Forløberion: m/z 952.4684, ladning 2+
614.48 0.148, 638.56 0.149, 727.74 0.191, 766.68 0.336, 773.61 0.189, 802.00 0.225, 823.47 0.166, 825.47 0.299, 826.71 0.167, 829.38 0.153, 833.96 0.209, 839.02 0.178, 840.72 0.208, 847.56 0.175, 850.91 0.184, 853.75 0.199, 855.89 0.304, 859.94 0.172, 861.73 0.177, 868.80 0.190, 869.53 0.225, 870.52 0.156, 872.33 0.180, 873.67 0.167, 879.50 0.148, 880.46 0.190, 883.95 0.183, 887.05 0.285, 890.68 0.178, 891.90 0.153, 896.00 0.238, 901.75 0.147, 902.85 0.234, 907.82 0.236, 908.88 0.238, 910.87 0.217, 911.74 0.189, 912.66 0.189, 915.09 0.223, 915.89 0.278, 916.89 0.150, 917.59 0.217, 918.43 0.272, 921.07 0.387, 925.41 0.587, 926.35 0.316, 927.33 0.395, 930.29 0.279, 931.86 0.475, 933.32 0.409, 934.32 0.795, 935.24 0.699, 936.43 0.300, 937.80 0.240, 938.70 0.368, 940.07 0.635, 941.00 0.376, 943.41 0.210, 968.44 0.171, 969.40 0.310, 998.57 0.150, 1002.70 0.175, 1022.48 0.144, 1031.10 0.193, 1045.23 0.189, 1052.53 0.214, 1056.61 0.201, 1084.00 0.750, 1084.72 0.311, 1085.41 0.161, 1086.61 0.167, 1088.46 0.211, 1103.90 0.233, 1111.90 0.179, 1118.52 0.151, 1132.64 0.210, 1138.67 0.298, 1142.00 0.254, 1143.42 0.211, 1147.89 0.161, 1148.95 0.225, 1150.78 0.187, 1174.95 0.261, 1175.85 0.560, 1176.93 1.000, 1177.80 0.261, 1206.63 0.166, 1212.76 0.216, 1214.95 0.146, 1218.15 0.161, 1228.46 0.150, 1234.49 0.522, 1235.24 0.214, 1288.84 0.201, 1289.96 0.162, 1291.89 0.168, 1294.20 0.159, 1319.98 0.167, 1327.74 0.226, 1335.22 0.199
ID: no peptide assigned

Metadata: The sample was prepared from Selaginella moellendorffii. Conditions of this sample: run type: fraction series; material: green tissue; extract: native protein extract, size exclusion chromatography; fraction: SEC fraction 06. The protein sample was treated with trypsin for digestion. Tandem mass spectra were obtained on Orbitrap Fusion Lumos. Low-resolution MS/MS; allow 0.5 m/z on fragment masses.